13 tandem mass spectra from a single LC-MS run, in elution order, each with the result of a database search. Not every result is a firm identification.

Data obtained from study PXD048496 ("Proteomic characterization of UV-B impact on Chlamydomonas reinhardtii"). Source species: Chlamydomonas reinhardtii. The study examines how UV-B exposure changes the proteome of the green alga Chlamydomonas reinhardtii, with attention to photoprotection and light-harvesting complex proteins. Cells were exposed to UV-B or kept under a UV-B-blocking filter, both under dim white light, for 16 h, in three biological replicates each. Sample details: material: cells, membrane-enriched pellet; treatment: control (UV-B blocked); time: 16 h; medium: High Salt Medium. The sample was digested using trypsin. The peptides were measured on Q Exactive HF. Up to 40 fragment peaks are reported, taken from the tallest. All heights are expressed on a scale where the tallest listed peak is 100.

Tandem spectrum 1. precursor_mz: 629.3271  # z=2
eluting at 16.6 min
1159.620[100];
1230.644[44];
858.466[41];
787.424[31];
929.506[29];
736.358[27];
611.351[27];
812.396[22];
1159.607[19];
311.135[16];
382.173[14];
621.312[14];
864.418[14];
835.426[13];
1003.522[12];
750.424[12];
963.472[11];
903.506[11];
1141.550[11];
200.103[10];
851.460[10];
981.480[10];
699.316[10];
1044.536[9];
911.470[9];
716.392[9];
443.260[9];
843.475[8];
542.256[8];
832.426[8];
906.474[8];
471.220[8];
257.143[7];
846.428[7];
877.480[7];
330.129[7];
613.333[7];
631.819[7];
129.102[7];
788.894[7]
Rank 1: GAAT[+27.9949]AAAVANTSPK
Posterior probability: 0.25
Alternative assignments: [+27.9949]-GAATAAAVANTSPK, 0.15
Fragment ions for the leading candidate:
y1-H2O: 129.102
b3: 200.103
b4-H2O: 311.135
b5-H2O: 382.173
b6: 471.220
b7: 542.256
y7: 716.392
y8: 787.424
y9: 858.466
y10: 929.506

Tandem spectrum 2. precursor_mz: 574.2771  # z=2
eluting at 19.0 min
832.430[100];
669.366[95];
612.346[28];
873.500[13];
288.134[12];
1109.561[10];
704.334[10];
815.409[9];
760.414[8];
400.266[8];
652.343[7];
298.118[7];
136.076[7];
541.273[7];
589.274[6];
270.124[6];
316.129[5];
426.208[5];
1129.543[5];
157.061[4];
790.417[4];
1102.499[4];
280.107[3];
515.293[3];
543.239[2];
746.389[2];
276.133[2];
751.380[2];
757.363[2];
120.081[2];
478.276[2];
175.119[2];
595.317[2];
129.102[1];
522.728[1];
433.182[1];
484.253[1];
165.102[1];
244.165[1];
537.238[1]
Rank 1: EWYGPDRPK
Posterior probability: 0.90
Calculated monoisotopic mass: 1146.5458 Da | Bonds covered: 6 of 8
Fragment ions:
y1-H2O: 129.102
Y immonium: 136.076
y2: 244.165
a2: 288.134
b2-H2O: 298.118
b2: 316.129
y3: 400.266
GPDR internal: 426.208
y4: 515.293
y5-NH3: 595.317
y5: 612.346
y6-NH3: 652.343
y6: 669.366
y7-NH3: 815.409
y7: 832.430

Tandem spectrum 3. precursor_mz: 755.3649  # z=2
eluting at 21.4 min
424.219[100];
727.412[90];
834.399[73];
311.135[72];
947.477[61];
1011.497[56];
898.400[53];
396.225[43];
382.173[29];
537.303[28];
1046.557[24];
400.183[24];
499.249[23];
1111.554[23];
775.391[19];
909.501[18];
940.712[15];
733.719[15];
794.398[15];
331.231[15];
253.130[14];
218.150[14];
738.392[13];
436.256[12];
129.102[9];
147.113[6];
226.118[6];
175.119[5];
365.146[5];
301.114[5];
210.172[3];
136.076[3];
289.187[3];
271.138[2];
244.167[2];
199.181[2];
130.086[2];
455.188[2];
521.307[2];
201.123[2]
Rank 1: [+27.9949]-NKEVIGM[+15.9949]EEFAAK
Posterior probability: 0.85
Calculated monoisotopic mass: 1508.7181 Da | Bonds covered: 8 of 12 | Protein: Uncharacterized protein (CHLRE_03g200250v5, A8IXQ5) | Position in protein: 161-173
Fragment ions:
y1-H2O: 129.102
y1-NH3: 130.086
y1: 147.113
y2-NH3: 201.123
y2: 218.150
b2-H2O: 253.130
b2: 271.138
y3: 289.187
b3-H2O: 382.173
b3: 400.183
y4: 436.256
b4: 499.249
y8-CH4SO: 834.399
y8: 898.400
y10-CH4SO: 1046.557

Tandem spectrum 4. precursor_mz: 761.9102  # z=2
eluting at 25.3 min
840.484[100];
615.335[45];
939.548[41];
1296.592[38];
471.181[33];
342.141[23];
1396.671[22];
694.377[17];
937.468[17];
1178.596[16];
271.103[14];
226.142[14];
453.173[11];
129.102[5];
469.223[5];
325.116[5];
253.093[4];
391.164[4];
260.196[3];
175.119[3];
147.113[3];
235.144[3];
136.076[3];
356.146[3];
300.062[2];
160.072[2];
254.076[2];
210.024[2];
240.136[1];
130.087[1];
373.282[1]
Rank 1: [+27.9949]-NQAEIVPKPEEIK
Posterior probability: 0.85
Calculated monoisotopic mass: 1521.8039 Da | Bonds covered: 8 of 12 | Protein: 40S ribosomal protein S8 (CHLRE_06g272800v5, A8HVQ1) | Position in protein: 126-138
Fragment ions:
y1-H2O: 129.102
y1-NH3: 130.087
y1: 147.113
b2-H2O: 253.093
b2-NH3: 254.076
y2: 260.196
b2: 271.103
b3-NH3: 325.116
b3: 342.141
PEE internal: 356.146
b4-H2O: 453.173
b4: 471.181
y5: 615.335
PKPEEI internal: 694.377
y7: 840.484
y8: 939.548

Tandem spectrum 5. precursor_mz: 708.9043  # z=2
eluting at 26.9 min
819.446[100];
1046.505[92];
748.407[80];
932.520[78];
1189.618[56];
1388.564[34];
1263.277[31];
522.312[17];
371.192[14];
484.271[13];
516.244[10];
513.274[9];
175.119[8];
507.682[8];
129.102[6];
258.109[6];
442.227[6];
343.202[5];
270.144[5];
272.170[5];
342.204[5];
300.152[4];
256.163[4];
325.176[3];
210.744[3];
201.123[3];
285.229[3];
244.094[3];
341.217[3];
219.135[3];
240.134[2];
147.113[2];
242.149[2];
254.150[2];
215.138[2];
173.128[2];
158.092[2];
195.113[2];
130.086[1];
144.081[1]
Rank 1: ILDAAIAPEPIHR picked at isotope +1
Posterior probability: 0.99
Calculated monoisotopic mass: 1414.7932 Da | Bonds covered: 7 of 12 | Protein: Elongation factor Tu, chloroplastic (CHLRE_17g737250v5, A8JCA8) | Position in protein: 808-820
Fragment ions:
y1-NH3: 158.092
y1: 175.119
AAI internal: 256.163
DAA internal: 258.109
LDA internal: 300.152
b3: 342.204
LDAA internal: 371.192
b5: 484.271
y4: 522.312
y6: 748.407
y7: 819.446
y8: 932.520
y11: 1189.618

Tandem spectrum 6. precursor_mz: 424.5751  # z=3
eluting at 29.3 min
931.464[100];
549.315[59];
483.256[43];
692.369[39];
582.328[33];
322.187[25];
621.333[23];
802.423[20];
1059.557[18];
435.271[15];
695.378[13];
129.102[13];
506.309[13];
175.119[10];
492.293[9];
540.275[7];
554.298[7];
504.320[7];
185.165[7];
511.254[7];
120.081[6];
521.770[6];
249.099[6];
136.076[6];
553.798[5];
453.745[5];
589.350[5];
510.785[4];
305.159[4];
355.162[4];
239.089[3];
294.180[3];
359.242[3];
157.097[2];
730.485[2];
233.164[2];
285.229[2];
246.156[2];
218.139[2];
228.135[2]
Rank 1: IVKED[-18.0106]GVGGLFR
Posterior probability: 0.85
Calculated monoisotopic mass: 1270.7034 Da | Bonds covered: 8 of 11 | Protein: Mitochondrial substrate carrier protein (CHLRE_16g672650v5, A0A2K3CVN0) | Position in protein: 133-144
Fragment ions:
F immonium: 120.081
GV-CO internal: 129.102
GV internal: 157.097
y1: 175.119
a2: 185.165
y3++: 218.139
GGL internal: 228.135
y2-NH3: 305.159
y2: 322.187
KED[-18.0106] internal: 355.162
y3: 435.271
y4: 492.293
y10-NH3++: 521.770
y5: 549.315
y8: 802.423
y9: 931.464
y10: 1059.557

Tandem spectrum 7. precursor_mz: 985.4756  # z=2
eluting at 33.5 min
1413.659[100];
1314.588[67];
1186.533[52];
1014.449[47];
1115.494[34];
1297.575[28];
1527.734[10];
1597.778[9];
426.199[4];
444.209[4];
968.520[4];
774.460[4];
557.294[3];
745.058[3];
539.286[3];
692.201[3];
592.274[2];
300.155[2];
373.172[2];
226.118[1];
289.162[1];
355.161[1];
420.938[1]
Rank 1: GSVEAIVQATPD[-18.0106]EVSSENR
Posterior probability: 0.65
Alternative assignments: GSVEAIVQATPDE[-18.0106]VSSENR, 0.15
Fragment ions for the leading candidate:
b3-H2O: 226.118
y2: 289.162
VEA internal: 300.155
b4-H2O: 355.161
b4: 373.172
b5-H2O: 426.199
b5: 444.209
b6-H2O: 539.286
b6: 557.294
y5: 592.274
y9: 1014.449
y10: 1115.494
y11: 1186.533
y12-NH3: 1297.575
y12: 1314.588
y13: 1413.659
y15: 1597.778

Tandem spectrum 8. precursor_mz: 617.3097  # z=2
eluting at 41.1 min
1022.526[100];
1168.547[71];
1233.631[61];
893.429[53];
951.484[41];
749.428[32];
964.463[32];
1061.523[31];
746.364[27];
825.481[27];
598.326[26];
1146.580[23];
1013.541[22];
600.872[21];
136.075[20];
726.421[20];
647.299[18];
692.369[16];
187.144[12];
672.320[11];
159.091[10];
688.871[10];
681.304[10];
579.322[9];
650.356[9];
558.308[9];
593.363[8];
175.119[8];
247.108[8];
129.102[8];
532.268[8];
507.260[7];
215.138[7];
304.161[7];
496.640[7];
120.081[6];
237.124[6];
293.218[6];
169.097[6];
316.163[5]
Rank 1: TAPAFVDLDT[+27.9949]R
Posterior probability: 0.90
Calculated monoisotopic mass: 1232.6037 Da | Bonds covered: 8 of 10
Fragment ions:
F immonium: 120.081
y1: 175.119
y2: 304.161
PAF internal: 316.163
y4: 532.268
y5: 647.299
y6: 746.364
y7: 893.429
y8: 964.463
y9: 1061.523

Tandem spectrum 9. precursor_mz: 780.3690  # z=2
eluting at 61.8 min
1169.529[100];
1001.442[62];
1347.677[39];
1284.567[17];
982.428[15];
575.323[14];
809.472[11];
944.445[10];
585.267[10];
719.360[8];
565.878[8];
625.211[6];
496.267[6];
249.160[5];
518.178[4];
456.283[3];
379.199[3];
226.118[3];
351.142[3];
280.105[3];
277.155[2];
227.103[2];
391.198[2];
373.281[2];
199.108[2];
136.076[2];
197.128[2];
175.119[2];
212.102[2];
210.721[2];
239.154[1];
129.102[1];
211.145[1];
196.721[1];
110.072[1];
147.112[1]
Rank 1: LYNPAGGGFFTD[-18.0106]YR
Posterior probability: 0.30
Alternative assignments: LYNPAGGGFFT[-18.0106]DYR, 0.05
Fragment ions for the leading candidate:
Y immonium: 136.076
y1: 175.119
NP internal: 212.102
PAG internal: 226.118
a2: 249.160
b2: 277.155
b3: 391.198
y11++: 585.267
y8: 944.445
y9: 1001.442
y11: 1169.529

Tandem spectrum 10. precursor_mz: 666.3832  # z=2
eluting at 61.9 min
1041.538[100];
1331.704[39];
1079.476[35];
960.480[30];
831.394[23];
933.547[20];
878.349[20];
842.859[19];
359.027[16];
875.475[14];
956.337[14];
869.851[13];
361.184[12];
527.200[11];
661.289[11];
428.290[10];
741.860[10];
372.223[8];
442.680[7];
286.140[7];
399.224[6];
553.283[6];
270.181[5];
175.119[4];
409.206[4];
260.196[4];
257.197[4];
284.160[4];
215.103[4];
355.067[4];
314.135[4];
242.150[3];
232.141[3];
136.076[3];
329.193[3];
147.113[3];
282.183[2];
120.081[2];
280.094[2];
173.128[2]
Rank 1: [+27.9949]-SVALDKYVPALK
Posterior probability: 0.40
Fragment ions:
Y immonium: 136.076
y1: 147.113
b2: 215.103
y2: 260.196
b3: 286.140
b4: 399.224
y4: 428.290
y8: 933.547

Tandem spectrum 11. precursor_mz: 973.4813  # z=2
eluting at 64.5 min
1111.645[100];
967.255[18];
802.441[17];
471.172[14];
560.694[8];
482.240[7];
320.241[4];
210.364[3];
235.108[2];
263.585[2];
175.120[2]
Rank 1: YAEPEEDPLVTVAGEVAR picked at isotope +1
Posterior probability: 0.60
Fragment ions:
y1: 175.120
b2: 235.108
PEED internal: 471.172
y8: 802.441
y11: 1111.645

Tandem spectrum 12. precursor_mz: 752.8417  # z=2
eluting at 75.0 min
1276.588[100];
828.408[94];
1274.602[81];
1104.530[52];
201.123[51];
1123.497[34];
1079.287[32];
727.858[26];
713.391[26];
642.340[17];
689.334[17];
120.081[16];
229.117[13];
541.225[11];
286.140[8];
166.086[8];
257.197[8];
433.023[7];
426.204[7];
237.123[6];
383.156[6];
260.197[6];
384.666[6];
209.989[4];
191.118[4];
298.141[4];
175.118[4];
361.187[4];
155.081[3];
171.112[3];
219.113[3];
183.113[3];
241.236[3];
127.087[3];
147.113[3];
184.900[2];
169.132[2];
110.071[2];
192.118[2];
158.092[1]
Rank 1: DLGDFEDAD[-18.0106]DGLKL
Posterior probability: 0.45
Alternative assignments: DLGDFEDADD[-18.0106]GLKL, 0.45
Protein: Photosystem II reaction center W protein, chloroplastic (psbW, Q9SPI9) | Position in protein: 102-115
Fragment ions for the leading candidate:
F immonium: 120.081
LG internal: 171.112
a2: 201.123
b2: 229.117
y2: 260.197
b3: 286.140
b4-H2O: 383.156
y6: 642.340
y7: 713.391
y8: 828.408
y10: 1104.530
y12: 1276.588

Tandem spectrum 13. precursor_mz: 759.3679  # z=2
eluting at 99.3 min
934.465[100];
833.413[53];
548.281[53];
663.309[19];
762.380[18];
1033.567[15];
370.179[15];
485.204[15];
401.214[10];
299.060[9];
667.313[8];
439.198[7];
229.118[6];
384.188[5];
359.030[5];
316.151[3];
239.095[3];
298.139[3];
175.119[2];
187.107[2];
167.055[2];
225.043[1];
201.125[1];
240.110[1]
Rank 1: not identified